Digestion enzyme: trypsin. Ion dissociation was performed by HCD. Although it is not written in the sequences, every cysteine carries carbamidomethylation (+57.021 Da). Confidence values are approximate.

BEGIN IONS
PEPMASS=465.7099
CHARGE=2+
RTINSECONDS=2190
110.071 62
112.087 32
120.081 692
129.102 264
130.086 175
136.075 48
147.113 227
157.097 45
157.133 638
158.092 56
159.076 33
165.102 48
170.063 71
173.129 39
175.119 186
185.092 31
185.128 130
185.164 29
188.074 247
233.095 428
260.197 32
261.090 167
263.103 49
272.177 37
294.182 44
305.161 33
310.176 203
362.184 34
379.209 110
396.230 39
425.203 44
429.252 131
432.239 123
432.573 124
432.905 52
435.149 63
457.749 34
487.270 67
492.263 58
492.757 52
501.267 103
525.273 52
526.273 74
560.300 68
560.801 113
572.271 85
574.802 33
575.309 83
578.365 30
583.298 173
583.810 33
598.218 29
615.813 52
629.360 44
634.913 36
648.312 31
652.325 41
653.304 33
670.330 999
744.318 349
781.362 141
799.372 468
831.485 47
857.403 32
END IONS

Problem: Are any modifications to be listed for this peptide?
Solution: No, nothing to report.

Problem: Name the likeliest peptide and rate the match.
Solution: MESGFGFR [0.99]

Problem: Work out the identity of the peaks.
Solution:
- 670.330: y(6)
- 120.081: imm. F
- 799.372: y(7)
- 233.095: a(2)
- 175.119: y(1)
- 583.298: y(5)
- 261.090: b(2)
- 781.362: y(7)-H2O
- 379.209: y(3)
- 526.273: y(4)
- 158.092: y(1)-NH3
- 652.325: y(6)-H2O
- 362.184: y(3)-NH3
- 305.161: y(2)-NH3
- 653.304: y(6)-NH3
- 112.087: imm. R-NH3

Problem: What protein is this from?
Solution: Membrane-associated guanylate kinase, WW and PDZ domain-containing protein 2 (MAGI2, Q86UL8, Homo sapiens), residues 784 to 791; the same sequence is also encoded elsewhere (other genes: 2).

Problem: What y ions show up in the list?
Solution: y1, y3, y4, y5, y6 and y7.

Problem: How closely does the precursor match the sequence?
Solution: The mass error is -1.4 ppm, as the calculated m/z is 465.7105.

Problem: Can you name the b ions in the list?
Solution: b2.